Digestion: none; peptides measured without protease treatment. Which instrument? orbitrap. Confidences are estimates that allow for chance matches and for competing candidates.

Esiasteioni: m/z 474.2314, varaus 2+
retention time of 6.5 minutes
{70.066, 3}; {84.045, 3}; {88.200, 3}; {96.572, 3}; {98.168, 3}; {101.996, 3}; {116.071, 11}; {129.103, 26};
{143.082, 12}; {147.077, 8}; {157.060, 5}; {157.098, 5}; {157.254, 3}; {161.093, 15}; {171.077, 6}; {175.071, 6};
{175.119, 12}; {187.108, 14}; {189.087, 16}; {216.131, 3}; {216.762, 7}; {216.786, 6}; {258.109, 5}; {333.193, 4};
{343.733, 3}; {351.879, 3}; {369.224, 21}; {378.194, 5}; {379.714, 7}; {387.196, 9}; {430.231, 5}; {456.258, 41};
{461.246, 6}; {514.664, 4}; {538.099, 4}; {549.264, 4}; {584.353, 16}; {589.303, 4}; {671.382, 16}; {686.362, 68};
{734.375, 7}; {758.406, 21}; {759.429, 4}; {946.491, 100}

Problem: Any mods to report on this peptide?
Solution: No reportable modification.

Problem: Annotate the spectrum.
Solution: 175.119 -> y(1), 333.193 -> y(3), 461.246 -> y(4), 589.303 -> y(5), 686.362 -> y(6), 387.196 -> y(7)++, 175.071 -> b(2), 378.194 -> y(7)-H2O++, 157.060 -> b(2)-H2O, 147.077 -> a(2), 70.066 -> Imm-P, 84.045 -> Imm-Q-NH3

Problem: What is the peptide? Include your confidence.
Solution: SSSPQQGTR
Estimated confidence: 0.99
Alternative assignments: none

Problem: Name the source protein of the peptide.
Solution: E3 ubiquitin-protein ligase MGRN1 (MGRN1, O60291), residues 504 to 512.